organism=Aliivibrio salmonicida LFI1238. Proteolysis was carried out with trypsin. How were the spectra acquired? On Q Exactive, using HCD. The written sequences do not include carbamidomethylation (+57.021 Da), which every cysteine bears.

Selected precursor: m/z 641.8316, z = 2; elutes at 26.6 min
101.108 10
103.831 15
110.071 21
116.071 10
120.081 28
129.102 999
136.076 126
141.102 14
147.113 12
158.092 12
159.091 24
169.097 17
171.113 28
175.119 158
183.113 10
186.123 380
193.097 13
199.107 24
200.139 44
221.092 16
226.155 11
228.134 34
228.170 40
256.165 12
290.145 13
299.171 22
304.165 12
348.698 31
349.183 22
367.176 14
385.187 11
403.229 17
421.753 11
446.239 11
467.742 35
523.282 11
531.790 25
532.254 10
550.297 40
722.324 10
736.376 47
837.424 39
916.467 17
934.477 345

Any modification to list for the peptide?
No, nothing to report.

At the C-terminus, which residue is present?
Arginine (R)

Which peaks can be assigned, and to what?
175.119 is y1; 290.145 is y2; 403.229 is y3; 550.297 is y4; 736.376 is y5; 837.424 is y6; 934.477 is y7; 467.742 is y7++; 531.790 is y8++; 221.092 is b2; 349.183 is b3; 446.239 is b4; 158.092 is y1-NH3; 916.467 is y7-H2O; 523.282 is y8-NH3++; 193.097 is a2; 367.176 is PTW-H2O internal; 385.187 is PTW internal; 532.254 is PTWF internal; 101.108 is K immonium; 120.081 is F immonium; 136.076 is Y immonium; 159.091 is W immonium

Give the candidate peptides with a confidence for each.
YGKPTWFIDR (99%)